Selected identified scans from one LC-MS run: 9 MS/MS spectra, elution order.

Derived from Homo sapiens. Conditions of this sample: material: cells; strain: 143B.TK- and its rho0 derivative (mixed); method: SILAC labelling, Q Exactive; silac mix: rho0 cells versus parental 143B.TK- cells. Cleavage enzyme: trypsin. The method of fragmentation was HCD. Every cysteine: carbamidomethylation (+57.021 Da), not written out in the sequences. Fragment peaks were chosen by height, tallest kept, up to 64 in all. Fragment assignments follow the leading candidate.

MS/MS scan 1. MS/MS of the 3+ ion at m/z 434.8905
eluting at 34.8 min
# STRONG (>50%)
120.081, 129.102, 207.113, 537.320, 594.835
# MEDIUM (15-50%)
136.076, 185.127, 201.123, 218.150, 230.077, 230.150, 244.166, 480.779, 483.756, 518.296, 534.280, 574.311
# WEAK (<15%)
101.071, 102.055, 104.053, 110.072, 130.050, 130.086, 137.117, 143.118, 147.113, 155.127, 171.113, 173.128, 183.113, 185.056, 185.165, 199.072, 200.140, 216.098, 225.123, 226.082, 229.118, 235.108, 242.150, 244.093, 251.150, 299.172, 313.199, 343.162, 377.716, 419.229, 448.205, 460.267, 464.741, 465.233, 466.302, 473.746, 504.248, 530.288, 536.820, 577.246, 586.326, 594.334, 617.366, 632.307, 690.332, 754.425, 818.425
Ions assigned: y1-H2O+ (129.102), y2-NH3+ (201.123), y2+ (218.150), y8-NH3++ (465.233), y1+ (147.113), a2+ (216.098), imm. E (102.055), b2+ (244.093), y9++ (530.288), imm. Q (101.071), b7-H2O++ (419.229), y6+ (690.332), y8-H2O++ (464.741), y1-NH3+ (130.086), y5+ (577.246), y4+ (448.205), y8++ (473.746), y7+ (818.425), y2-H2O+ (200.140), b2-H2O+ (226.082)
Candidate: NELQKLEDDAK [0.99]
Modified residues: none; Chemical formula: C54H91N15O22; Source protein: Cytoplasmic dynein 1 heavy chain 1 (DYNC1H1, Q14204); Position in protein: 3414-3424

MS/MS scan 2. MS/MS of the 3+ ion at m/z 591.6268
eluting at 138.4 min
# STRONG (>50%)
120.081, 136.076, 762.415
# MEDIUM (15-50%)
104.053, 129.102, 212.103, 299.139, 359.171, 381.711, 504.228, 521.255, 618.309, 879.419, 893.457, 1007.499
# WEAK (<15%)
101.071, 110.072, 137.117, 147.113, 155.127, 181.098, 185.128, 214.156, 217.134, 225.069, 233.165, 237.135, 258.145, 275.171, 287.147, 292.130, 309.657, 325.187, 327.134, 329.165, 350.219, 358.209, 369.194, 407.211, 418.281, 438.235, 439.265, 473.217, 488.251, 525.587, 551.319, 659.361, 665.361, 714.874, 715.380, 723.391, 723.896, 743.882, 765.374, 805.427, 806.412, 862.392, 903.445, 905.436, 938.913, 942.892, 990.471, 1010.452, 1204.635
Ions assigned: y6+ (762.415), imm. F (120.081), imm. Y (136.076), b4+ (521.255), imm. M (104.053), b7+ (879.419), y8+ (1007.499), b4-NH3+ (504.228), y6++ (381.711), y1-H2O+ (129.102), b5+ (618.309), internal NP (212.103), y7+ (893.457), internal NPF (359.171), b6+ (765.374), b7-NH3+ (862.392), y3+ (438.235), internal PNL (325.187), y1+ (147.113), y4+ (551.319), y5+ (665.361), internal YQ (292.130), b8+ (1010.452), imm. Q (101.071), b5++ (309.657), internal PNLY (488.251), b3+ (407.211), y2-NH3+ (258.145), internal NPFN (473.217), y8-NH3+ (990.471), y2+ (275.171)
Candidate: KFMNPFNMPNLYQK with an M+1 precursor [0.90]
Modified residues: none; Chemical formula: C82H122N20O20S2; Source protein: Stress-induced-phosphoprotein 1 (STIP1, P31948); Position in protein: 123-136

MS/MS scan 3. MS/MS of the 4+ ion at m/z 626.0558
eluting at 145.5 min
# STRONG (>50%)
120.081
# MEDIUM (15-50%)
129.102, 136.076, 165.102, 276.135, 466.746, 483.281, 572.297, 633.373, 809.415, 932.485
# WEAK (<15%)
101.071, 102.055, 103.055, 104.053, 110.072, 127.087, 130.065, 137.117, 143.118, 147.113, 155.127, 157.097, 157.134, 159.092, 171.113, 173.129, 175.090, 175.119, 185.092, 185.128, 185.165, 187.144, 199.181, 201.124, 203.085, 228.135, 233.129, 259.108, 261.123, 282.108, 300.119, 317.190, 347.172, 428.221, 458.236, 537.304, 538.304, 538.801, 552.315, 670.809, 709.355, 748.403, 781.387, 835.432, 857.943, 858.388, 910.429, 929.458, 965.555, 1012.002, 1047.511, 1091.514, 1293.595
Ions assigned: imm. F (120.081), imm. Y (136.076), y8++ (466.746), b2+ (276.135), y8+ (932.485), y5+ (633.373), y1-H2O+ (129.102), b3+ (347.172), b2-NH3+ (259.108), y5++ (317.190), y7+ (835.432), imm. H (110.072), imm. Q (101.071), internal AM-CO (175.090), y1+ (147.113), imm. M (104.053), internal DPS (300.119), internal NL (228.135), internal AM (203.085), internal PS (185.092), y8-NH3++ (458.236), y6+ (748.403), b11++ (670.809), y17++ (1012.002), internal DPS-H2O (282.108), y9+ (1047.511), internal PS-CO (157.097)
Candidate: FQAMYTSHLFNLDPSDPNFKK with an M+1 precursor [0.90]
Modified residues: none; Chemical formula: C115H166N28O33S; Source protein: ESF1 homolog (ESF1, Q9H501); Position in protein: 762-782

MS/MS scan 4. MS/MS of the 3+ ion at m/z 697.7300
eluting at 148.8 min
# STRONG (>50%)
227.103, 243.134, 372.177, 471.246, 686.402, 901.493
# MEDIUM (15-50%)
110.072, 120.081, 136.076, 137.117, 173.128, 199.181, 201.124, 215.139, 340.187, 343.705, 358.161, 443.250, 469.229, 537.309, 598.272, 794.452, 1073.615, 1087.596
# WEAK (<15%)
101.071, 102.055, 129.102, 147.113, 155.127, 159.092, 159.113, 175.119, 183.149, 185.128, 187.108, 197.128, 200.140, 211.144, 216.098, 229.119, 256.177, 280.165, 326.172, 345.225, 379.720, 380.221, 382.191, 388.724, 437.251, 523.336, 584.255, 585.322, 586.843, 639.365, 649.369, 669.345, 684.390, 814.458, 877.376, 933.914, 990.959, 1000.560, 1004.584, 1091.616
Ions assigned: y6+ (686.402), y8+ (901.493), b8+ (794.452), b2-NH3++ (120.081), b11-H2O++ (537.309), y10+ (1087.596), y6++ (343.705), b11-H2O+ (1073.615), imm. Q (101.071), y7+ (814.458), y1+ (175.119), b11+ (1091.616), b12-H2O++ (586.843), y3+ (345.225), b10+ (1004.584), y9+ (1000.560), b8-H2O++ (388.724), b5+ (523.336), b13++ (639.365), b2+ (256.177), y12++ (649.369), b9-H2O++ (437.251)
Candidate: RVPLGPSSPLSVSQPMLGIR [0.99]
Modified residues: none; Chemical formula: C92H159N27O26S; Source protein: Roundabout homolog 3 (ROBO3, Q96MS0); Position in protein: 1179-1198

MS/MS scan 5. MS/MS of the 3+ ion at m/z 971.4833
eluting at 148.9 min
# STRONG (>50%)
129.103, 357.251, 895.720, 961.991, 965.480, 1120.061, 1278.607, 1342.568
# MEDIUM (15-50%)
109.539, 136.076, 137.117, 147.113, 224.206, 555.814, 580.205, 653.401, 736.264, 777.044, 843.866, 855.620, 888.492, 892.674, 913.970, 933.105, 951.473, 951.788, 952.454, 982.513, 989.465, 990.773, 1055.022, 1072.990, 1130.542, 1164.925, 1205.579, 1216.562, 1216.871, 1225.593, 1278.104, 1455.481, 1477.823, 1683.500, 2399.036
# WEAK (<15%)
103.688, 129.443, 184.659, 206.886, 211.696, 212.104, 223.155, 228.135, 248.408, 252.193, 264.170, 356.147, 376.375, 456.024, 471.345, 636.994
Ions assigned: precursor-H2O+++ (965.480), y16++ (961.991), y1-H2O+ (129.103), b22++ (1278.607), y3+ (357.251), y18++ (1055.022), b19++ (1130.542), y21++ (1205.579), y1+ (147.113), y6+ (653.401), b11+ (1216.562), internal EPE (356.147)
Candidate: KLNFN[+0.9840]GEGEPEELMVDNWRPAQPLK [0.90]
Modified residues: deamidation on N5; Chemical formula: C129H198N34O41S; Source protein: Carbonic anhydrase 2 (CA2, P00918); Position in protein: 227-251

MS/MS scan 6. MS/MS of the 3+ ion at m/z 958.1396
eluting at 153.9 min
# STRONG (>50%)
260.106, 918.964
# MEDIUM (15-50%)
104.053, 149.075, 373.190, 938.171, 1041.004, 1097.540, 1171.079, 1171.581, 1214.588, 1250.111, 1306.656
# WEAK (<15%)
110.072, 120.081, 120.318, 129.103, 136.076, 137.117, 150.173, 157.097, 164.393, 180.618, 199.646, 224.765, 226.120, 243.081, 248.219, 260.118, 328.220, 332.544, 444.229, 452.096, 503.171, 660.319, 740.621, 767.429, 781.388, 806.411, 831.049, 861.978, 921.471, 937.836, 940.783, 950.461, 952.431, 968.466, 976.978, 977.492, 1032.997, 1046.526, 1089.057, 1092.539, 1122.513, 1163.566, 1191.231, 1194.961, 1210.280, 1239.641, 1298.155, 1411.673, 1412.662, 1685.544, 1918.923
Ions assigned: b2+ (260.106), y15++ (918.964), imm. M (104.053), b3+ (373.190), y22++ (1306.656), y18++ (1097.540), y20++ (1214.588), y19++ 13C (1171.581), y21++ (1250.111), y17++ (1041.004), y19++ (1171.079), y1-H2O+ (129.103), imm. Y (136.076), y22-NH3++ (1298.155), imm. F (120.081), y13++ (806.411), b4+ (444.229), b2-NH3+ (243.081), b6-H2O+ (660.319), imm. H (110.072), internal PQ (226.120)
Candidate: MQLASFLEDPQYQDQHSLHTEIIK with an M+1 precursor [0.90]
Modified residues: none; Chemical formula: C127H195N33O41S; Source protein: RAB11-binding protein RELCH (RELCH, Q9P260); Position in protein: 1045-1068

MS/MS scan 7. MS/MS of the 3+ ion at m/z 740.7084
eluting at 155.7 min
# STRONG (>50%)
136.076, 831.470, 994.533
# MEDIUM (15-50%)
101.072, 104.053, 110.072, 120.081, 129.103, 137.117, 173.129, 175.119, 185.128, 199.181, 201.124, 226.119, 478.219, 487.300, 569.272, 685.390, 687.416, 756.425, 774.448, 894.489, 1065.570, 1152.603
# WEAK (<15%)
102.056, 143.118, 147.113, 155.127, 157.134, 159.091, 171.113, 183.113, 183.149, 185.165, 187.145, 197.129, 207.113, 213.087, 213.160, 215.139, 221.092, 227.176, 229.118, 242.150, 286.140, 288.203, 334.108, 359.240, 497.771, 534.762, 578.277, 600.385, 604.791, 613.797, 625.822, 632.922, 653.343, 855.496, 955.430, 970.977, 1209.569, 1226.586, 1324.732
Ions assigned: y8+ (831.470), imm. Y (136.076), y9+ (994.533), y7+ (774.448), imm. M (104.053), y10+ (1065.570), b8++ (478.219), internal LS (201.124), y6+ (687.416), y1+ (175.119), y4+ (487.300), b10-H2O++ (569.272), imm. Q (101.072), imm. H (110.072), internal AL (185.128), internal LS-CO (173.129), y11+ (1152.603), y5+ (600.385), b10++ (578.277), b8+ (955.430), internal AL-CO (157.134), b11+ (1226.586), y3+ (359.240), internal DL (229.118), b11++ (613.797), y9++ (497.771), b11-H2O++ (604.791), internal IQ (242.150), imm. E (102.056), y2+ (288.203), internal YG (221.092), b9++ (534.762), internal LS-H2O (183.113), internal MSD (334.108), b11-NH3+ (1209.569)
Candidate: [+43.0058]-KHEALMSDLSAYGSSIQALR [0.99]
Modified residues: carbamylation on the N-terminus; Chemical formula: C94H154N28O32S; Source protein: Spectrin alpha chain, non-erythrocytic 1 (SPTAN1, Q13813); Position in protein: 931-950

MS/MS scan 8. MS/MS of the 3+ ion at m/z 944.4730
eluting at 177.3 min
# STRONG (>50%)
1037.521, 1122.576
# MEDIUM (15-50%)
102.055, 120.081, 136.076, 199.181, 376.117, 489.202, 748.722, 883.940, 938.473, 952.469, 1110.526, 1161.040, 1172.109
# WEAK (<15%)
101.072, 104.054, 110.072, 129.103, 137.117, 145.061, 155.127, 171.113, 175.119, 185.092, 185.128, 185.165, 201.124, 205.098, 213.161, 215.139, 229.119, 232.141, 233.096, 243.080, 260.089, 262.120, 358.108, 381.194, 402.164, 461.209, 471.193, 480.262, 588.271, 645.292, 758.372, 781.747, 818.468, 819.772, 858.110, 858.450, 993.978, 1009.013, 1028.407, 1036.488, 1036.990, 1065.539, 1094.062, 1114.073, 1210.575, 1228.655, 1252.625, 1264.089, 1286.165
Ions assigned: y19++ (1122.576), y17++ (1037.521), y14++ (883.940), precursor-H2O+++ (938.473), imm. F (120.081), y15++ (952.469), y20++ (1172.109), b3+ (376.117), b4+ (489.202), a1+ (102.055), b3-H2O+ (358.108), b5+ (588.271), b10+ (1065.539), y18++ (1094.062), internal DL-CO (201.124), imm. H (110.072), y22++ (1286.165), imm. M (104.054), y16++ (1009.013), a4+ (461.209), b6+ (645.292), internal DL (229.119), b4-H2O+ (471.193), y1+ (175.119), internal GL (171.113), internal LV (213.161), imm. Q (101.072), b7+ (758.372), internal LV-CO (185.165), a2+ (233.096), b2-H2O+ (243.080), y21++ (1228.655)
Candidate: EMDLVGLGLHPLFSSRFEEEELQR [0.90]
Modified residues: none; Chemical formula: C125H195N33O40S; Source protein: ATP-dependent RNA helicase DDX54 (DDX54, Q8TDD1); Position in protein: 536-559

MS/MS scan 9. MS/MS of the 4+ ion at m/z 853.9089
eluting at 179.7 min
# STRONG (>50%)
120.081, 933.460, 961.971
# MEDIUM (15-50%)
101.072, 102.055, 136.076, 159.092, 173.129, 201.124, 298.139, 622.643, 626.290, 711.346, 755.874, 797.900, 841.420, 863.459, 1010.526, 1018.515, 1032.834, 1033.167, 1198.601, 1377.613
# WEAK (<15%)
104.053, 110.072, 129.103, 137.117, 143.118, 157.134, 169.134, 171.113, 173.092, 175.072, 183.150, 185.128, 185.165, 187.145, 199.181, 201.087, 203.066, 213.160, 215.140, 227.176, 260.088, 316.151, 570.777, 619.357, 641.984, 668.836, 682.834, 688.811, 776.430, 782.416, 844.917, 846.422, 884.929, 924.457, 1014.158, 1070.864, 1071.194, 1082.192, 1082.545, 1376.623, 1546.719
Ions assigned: y19++ (933.460), y20++ (961.971), imm. F (120.081), y30+++ 13C (1033.167), y16++ (797.900), y21++ (1018.515), imm. Y (136.076), y19+++ (622.643), b3-H2O+ (298.139), y17++ (841.420), y30+++ (1032.834), imm. E (102.055), internal SL-CO (173.129), internal SL (201.124), imm. Q (101.072), y18++ (884.929), internal AE-CO (173.092), imm. H (110.072), b12++ (688.811), internal LA (185.128), y22++ (1082.545), y19-H2O++ (924.457), b12+ (1376.623), internal LA-CO (157.134), a2+ (175.072), internal LG (171.113), internal LG-CO (143.118), b14+ (1546.719), internal AE (201.087), b3+ (316.151), b2+ (203.066)
Candidate: DSLGDFIEHYAQLGPSSPEQLAAGAEEGGGPRR with an M+1 precursor [0.90]
Modified residues: none; Chemical formula: C146H223N43O52; Source protein: Transcriptional regulator protein Pur-beta (PURB, Q96QR8); Position in protein: 85-117